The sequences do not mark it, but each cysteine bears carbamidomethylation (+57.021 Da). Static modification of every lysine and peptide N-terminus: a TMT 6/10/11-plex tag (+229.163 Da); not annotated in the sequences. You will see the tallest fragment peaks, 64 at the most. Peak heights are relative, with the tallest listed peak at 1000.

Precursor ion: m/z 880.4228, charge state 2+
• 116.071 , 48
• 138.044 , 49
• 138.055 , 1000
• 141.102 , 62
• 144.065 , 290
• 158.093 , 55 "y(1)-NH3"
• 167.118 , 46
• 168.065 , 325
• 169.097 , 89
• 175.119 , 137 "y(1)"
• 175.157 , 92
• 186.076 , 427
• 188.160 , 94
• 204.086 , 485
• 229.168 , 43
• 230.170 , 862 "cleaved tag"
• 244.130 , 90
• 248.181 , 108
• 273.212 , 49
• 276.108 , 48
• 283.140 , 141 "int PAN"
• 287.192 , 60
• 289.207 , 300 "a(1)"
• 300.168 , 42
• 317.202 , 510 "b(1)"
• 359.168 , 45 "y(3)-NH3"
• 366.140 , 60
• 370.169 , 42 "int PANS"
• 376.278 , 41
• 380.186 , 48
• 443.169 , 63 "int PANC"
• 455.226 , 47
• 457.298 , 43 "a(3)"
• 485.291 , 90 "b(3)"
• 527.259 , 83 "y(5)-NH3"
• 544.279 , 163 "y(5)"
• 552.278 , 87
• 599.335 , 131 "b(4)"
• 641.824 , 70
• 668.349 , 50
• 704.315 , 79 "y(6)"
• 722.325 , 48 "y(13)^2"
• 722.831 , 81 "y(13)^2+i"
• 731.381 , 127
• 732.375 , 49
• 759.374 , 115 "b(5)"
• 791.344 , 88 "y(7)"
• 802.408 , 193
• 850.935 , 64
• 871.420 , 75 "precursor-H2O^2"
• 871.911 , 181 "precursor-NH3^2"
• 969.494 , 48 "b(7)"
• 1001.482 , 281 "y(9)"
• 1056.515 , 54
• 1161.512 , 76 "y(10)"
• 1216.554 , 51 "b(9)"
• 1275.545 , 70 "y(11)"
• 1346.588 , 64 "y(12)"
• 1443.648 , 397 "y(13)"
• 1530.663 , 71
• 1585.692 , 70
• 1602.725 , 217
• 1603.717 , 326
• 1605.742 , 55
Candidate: SPANCPLSCPANSR 0.99
Mods: only the fixed ones
Error: -1.9 ppm
Source protein: Fc gamma binding protein (FCGBP, A0A3Q2I7S8)

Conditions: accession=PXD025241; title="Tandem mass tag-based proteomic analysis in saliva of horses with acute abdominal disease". The origin of the sample is Equus caballus. Sample conditions: material: saliva; mixed conditions: acute abdominal disease and healthy horses with pooled internal standard. The enzyme used for digestion was trypsin. MS/MS acquired on Q Exactive Plus.